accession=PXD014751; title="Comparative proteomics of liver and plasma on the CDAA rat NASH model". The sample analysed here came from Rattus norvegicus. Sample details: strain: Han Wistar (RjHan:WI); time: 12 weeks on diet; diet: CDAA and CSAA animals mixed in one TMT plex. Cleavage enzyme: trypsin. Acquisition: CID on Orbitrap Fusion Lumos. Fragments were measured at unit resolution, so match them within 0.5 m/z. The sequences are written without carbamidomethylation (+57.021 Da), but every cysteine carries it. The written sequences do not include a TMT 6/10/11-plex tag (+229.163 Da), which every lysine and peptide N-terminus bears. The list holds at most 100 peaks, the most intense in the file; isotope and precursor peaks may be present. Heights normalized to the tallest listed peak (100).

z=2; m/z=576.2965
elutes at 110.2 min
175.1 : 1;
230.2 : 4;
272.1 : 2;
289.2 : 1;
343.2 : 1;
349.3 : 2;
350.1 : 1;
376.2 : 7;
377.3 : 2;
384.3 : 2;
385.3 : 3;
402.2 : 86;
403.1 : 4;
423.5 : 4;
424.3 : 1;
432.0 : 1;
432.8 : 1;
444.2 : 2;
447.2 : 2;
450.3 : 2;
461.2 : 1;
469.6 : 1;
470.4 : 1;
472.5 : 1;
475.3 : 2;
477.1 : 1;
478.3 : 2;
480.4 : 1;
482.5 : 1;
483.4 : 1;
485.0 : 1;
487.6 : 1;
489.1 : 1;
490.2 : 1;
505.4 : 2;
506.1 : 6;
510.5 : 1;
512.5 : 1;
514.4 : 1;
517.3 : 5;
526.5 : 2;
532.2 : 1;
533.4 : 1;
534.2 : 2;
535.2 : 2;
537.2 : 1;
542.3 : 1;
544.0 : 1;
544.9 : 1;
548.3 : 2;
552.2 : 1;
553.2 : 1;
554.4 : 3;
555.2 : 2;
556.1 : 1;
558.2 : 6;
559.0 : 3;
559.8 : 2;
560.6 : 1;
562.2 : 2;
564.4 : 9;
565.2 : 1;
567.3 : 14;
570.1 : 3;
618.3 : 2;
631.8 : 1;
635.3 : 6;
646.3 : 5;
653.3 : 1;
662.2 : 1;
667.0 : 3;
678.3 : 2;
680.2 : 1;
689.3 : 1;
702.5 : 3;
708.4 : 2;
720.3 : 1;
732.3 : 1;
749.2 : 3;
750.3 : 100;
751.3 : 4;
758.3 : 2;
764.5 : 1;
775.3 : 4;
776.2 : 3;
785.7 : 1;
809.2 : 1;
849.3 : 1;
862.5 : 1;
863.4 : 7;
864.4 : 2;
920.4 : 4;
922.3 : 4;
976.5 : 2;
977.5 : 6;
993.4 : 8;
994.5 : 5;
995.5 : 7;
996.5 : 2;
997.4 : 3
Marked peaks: 402.2 -> y_4; 517.3 -> y_5 +D; 646.3 -> y_6 +E; 775.3 -> y_7 +E; 506.1 -> b_2 +FE; 635.3 -> b_3 +E; 750.3 -> b_4 +D; 863.4 -> b_5 +I; 920.4 -> b_6 +G; 977.5 -> b_7 +G; 385.3 -> y_4-NH3; 758.3 -> y_7-NH3; 349.3 -> a_1; 567.3 -> prec-H2O++; 403.1 -> y_4 13C; 751.3 -> b_4 13C; 864.4 -> b_5 13C
Candidates, best first: {"FEEDIGGR": "99%"}
PTMs: only the fixed ones
Formula: C47[13C]4H79N12[15N]O17
Calculated monoisotopic mass: 1150.5821 Da
Precursor mass error: -3.2 ppm
Matched intensity: 62%
Bond coverage: 7 of 7
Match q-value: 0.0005
Source protein: Glycerol-3-phosphate dehydrogenase [NAD(+)], cytoplasmic (Gpd1, O35077)
Species: Rattus norvegicus
Order taken from the database: none